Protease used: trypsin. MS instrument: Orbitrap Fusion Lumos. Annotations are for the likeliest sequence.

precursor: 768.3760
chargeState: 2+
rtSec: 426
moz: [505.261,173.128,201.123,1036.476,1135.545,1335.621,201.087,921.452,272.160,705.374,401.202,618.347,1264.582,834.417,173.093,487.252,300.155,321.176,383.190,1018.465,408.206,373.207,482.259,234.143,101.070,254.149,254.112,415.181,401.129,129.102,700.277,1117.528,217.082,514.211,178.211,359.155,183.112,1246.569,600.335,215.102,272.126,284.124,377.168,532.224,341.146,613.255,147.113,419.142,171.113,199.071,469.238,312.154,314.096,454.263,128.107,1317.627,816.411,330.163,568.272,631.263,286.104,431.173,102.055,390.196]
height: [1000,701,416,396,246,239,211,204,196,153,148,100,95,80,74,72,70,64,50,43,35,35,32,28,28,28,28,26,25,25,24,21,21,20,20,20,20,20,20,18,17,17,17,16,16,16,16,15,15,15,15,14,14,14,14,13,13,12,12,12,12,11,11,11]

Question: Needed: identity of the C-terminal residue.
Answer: That is lysine (K).

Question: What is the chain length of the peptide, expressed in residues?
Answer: Residues: 15.

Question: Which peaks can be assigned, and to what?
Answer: 147.113 is y1, 234.143 is y2, 321.176 is y3, 408.206 is y4, 505.261 is y5, 618.347 is y6, 705.374 is y7, 834.417 is y8, 921.452 is y9, 1036.476 is y10, 1135.545 is y11, 568.272 is y11++, 1264.582 is y12, 1335.621 is y13, 201.123 is b2, 272.160 is b3, 401.202 is b4, 129.102 is y1-H2O, 390.196 is y4-H2O, 487.252 is y5-H2O, 600.335 is y6-H2O, 816.411 is y8-H2O, 1018.465 is y10-H2O, 1117.528 is y11-H2O, 1246.569 is y12-H2O, 183.112 is b2-H2O, 254.149 is b3-H2O, 383.190 is b4-H2O, 482.259 is b5-H2O, 173.128 is a2, 373.207 is a4, 171.113 is internal VA, 173.093 is internal AE-CO, 199.071 is internal SE-H2O, 201.087 is internal AE, 215.102 is internal VD, 217.082 is internal SE, 300.155 is internal VAE, 312.154 is internal ESL-H2O, 330.163 is internal ESL, 359.155 is internal PSSS, 415.181 is internal AEVD, 419.142 is internal DSES, 431.173 is internal EVDS, 102.055 is imm E

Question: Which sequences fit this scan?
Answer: TVAEVDSESLPSSSK (99%)

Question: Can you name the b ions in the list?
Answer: b2, b3 and b4.